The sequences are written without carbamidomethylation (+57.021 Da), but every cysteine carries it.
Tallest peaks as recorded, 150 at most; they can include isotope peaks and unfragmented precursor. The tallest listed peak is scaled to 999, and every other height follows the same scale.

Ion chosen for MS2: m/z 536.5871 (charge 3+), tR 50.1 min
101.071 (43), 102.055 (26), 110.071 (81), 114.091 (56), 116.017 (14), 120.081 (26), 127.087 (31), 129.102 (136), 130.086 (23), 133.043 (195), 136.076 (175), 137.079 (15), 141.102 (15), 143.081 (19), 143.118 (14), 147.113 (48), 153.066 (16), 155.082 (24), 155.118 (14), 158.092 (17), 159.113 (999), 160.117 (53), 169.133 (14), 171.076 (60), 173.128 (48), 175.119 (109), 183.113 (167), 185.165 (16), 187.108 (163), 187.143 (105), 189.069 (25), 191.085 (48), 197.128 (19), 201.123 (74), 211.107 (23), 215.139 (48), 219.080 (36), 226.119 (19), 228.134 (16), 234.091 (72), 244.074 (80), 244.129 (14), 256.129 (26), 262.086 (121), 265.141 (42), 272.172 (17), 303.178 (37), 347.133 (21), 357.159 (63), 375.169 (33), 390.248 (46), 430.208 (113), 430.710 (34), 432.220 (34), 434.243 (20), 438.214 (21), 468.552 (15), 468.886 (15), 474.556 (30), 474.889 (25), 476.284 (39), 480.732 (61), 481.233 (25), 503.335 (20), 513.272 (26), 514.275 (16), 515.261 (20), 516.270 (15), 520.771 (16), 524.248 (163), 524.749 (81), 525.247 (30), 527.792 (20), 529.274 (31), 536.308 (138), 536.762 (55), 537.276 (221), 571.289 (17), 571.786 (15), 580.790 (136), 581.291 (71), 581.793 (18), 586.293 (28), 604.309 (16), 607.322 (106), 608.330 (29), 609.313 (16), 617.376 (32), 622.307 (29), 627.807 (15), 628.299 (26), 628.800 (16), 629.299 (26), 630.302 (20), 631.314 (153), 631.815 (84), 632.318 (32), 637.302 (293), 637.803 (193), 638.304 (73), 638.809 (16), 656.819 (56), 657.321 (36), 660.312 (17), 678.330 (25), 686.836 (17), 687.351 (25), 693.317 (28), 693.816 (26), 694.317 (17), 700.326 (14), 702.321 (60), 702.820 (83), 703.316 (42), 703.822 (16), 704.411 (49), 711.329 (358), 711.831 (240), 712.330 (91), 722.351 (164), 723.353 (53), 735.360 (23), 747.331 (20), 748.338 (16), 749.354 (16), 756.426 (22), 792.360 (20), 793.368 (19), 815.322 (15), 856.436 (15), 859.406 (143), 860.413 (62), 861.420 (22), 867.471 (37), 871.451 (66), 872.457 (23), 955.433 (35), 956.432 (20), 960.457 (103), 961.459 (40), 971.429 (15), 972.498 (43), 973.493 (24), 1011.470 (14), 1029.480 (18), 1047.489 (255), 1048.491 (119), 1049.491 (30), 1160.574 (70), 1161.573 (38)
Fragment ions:
m/z 175.12: y1 +R
m/z 476.28: y4 +STL
m/z 607.32: y5 +M
m/z 722.35: y6 +D
m/z 859.41: y7 +H
m/z 430.21: y7++
m/z 960.46: y8 +T
m/z 480.73: y8++
m/z 1047.49: y9 +S
m/z 524.25: y9++
m/z 1160.57: y10 +I
m/z 580.79: y10++
m/z 631.31: y11++ +T
m/z 711.33: y12++ +C
m/z 474.56: y12+++
m/z 187.11: b2 +SV
m/z 749.35: b7
m/z 158.09: y1-NH3
m/z 1029.48: y9-H2O
m/z 622.31: y11-H2O++
m/z 702.32: y12-H2O++
m/z 702.82: y12-NH3++
m/z 159.11: a2
m/z 173.13: int IS-CO
m/z 183.11: int IS-H2O
m/z 187.14: int TI-CO
m/z 191.09: int MS-CO
m/z 197.13: int TI-H2O
m/z 201.12: int IS
m/z 215.14: int TI
m/z 219.08: int MS
m/z 234.09: int CT-CO
m/z 244.07: int CT-H2O
m/z 262.09: int CT
m/z 357.16: int CTI-H2O
m/z 375.17: int CTI
m/z 110.07: imm H
m/z 133.04: imm C(cam)
m/z 160.12: a2 isotope
m/z 430.71: y7++ isotope
m/z 474.89: y12+++ isotope
m/z 481.23: y8++ isotope
m/z 524.75: y9++ isotope
m/z 525.25: y9++ 2nd isotope
m/z 581.29: y10++ isotope
m/z 581.79: y10++ 2nd isotope
m/z 608.33: y5 isotope
m/z 631.82: y11++ isotope
m/z 632.32: y11++ 2nd isotope
m/z 703.32: y12-NH3++ isotope
m/z 703.82: y12-NH3++ 2nd isotope
m/z 711.83: y12++ isotope
m/z 712.33: y12++ 2nd isotope
m/z 723.35: y6 isotope
m/z 860.41: y7 isotope
m/z 861.42: y7 2nd isotope
m/z 961.46: y8 isotope
m/z 1048.49: y9 isotope
m/z 1049.49: y9 2nd isotope
m/z 1161.57: y10 isotope
Candidate: SVCTISTHDMSTLR
Certainty: firm, 99%
Alternatives: none in contention
Mods: only the fixed ones
Monoisotopic mass: 1606.7443 Da
Mass error: -3.0 ppm
Intensity explained: 64%
Bonds covered: 10 of 13
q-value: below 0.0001
Order not shown by the fragments: S1-V2, S11-L13

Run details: For digestion, trypsin was used. For these measurements the instrument was Orbitrap Exploris 480 and fragmentation was done by HCD.